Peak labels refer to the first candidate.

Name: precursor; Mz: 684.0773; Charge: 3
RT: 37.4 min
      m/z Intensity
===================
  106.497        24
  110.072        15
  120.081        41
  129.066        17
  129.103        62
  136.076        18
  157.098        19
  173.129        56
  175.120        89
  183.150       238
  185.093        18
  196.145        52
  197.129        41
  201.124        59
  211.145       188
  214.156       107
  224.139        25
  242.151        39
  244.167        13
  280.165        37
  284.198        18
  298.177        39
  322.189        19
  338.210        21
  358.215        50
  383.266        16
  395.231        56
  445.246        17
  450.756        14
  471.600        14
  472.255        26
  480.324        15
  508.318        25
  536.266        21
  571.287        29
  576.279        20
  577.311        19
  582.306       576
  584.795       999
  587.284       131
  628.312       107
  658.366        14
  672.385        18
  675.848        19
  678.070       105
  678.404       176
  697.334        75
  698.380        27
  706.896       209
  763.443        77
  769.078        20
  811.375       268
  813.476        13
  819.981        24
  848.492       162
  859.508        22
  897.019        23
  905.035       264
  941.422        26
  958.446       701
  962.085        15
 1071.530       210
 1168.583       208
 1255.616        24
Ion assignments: 175.12 [y1] | 859.51 [y7] | 658.37 [y10^2+] | 706.90 [y11^2+] | 763.44 [y12^2+] | 819.98 [y13^2+] | 848.49 [y14^2+] | 905.04 [y15^2+] | 242.15 [b2] | 698.38 [y11-NH3^2+] | 224.14 [b2-H2O] | 338.21 [b3-NH3] | 395.23 [b4-NH3] | 508.32 [b5-NH3] | 214.16 [a2] | 678.07 [precursor-H2O^3+] | 678.40 [precursor-NH3^3+] | 284.20 [ILG internal] | 358.22 [PFL internal] | 110.07 [imm(H)] | 120.08 [imm(F)] | 136.08 [imm(Y)]
Peptide matches:
1. QILGLLPHRYPFLLVDR, secure, 99%
Mods: none; Elemental formula: C98H156N26O22; Monoisotopic mass: 2049.1888 Da; Precursor error: +10.4 ppm; Intensity explained: 26%; Cleavages seen: 8 of 16; Source protein: 3-hydroxyacyl-[acyl-carrier-protein] dehydratase FabZ (fabZ, P61452); Taxon: Nitratidesulfovibrio vulgaris
Apparently also in the isolation window: LSPLFNDPYFR (2+, m/z 684.86): 201.12 [b2] | 298.18 [b3] | 322.19 [y2] | 582.31 [y4] | 697.33 [y5] | 811.38 [y6] | 958.45 [y7] | 1071.53 [y8] | 1168.58 [y9] | 1255.62 [y10]

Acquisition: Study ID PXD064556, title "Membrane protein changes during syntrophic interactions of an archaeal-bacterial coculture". The study covers Nitratidesulfovibrio vulgaris str. Hildenborough and Methanococcus maripaludis S2. Conditions of this sample: material: whole cells; medium: CCMA medium, anaerobic, 37 °C; time: stationary phase. The proteins were cleaved with trypsin. Mass spectrometer: Orbitrap Exploris 480. Fragmentation method: HCD.